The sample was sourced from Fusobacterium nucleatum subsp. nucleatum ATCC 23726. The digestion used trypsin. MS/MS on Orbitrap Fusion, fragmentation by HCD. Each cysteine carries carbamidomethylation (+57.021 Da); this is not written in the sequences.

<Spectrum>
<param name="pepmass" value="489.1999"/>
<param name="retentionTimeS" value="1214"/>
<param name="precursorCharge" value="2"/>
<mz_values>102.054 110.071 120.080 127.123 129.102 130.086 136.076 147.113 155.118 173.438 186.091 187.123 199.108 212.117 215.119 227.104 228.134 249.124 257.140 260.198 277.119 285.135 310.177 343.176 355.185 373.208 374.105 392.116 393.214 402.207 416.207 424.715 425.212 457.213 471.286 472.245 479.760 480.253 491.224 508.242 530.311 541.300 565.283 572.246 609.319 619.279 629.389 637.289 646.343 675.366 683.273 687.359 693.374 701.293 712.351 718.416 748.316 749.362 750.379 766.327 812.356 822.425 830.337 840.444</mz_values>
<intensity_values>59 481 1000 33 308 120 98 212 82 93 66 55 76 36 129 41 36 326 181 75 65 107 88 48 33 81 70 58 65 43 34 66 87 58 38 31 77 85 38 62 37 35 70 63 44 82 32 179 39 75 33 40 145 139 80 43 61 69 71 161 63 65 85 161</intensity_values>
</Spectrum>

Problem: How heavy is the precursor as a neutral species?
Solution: 976.385 Da, where the mass equals 2 times (m/z − 1.00728).

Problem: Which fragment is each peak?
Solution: 147.11 y1 +K; 310.18 y2 +Y; 457.21 y3 +M(ox); 572.25 y4 +D; 701.29 y5 +E; 830.34 y6 +E; 277.12 b2 +FE; 129.10 y1-H2O; 130.09 y1-NH3; 393.21 y3-CH4SO; 508.24 y4-CH4SO; 637.29 y5-CH4SO; 683.27 y5-H2O; 766.33 y6-CH4SO; 249.12 a2; 374.11 int(EDM(ox)-H2O); 392.12 int(EDM(ox)); 102.05 imm(E); 120.08 imm(F); 136.08 imm(Y)

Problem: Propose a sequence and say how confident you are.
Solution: FEEDM(ox)YK
Match confidence: 0.99
Other candidates: none close

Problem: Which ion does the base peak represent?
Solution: m/z 120.080: imm(F), the immonium ion of phenylalanine.